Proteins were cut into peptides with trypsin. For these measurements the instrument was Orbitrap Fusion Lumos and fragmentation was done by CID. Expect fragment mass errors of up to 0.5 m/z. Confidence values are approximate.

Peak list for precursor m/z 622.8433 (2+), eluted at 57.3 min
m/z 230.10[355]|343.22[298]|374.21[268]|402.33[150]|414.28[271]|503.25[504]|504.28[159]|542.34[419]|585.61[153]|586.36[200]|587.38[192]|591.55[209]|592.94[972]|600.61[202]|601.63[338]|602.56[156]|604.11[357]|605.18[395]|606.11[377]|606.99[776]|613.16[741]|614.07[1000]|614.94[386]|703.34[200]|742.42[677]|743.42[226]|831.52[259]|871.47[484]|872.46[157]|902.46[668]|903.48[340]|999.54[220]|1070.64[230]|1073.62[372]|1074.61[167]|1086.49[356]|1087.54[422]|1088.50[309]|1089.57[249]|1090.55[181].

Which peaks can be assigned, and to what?
- b1+, 343.22
- y3+, 374.21
- b2+, 414.28
- y4+, 503.25
- y4+ iso1, 504.28
- b3+, 542.34
- precursor-H2O++, 614.07
- y6+, 703.34
- b5+, 742.42
- b5+ iso1, 743.42
- y7+, 831.52
- b6+, 871.47
- b6+ iso1, 872.46
- y8+, 902.46
- y8+ iso1, 903.48
- b7+, 999.54
- b8+, 1070.64

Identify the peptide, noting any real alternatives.
(tmt)-LAQAEEQAR
Chance of being right: 99%

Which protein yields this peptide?
Diguanylate cyclase (GGDEF domain) with PAS/PAC and GAF sensors (Synpcc7942_2535, Q31K54), residues 600 to 608; it is shared, with other genes numbering 1.

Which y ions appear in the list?
y3, y4, y6, y7 and y8.

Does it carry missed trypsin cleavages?
No missed cleavages.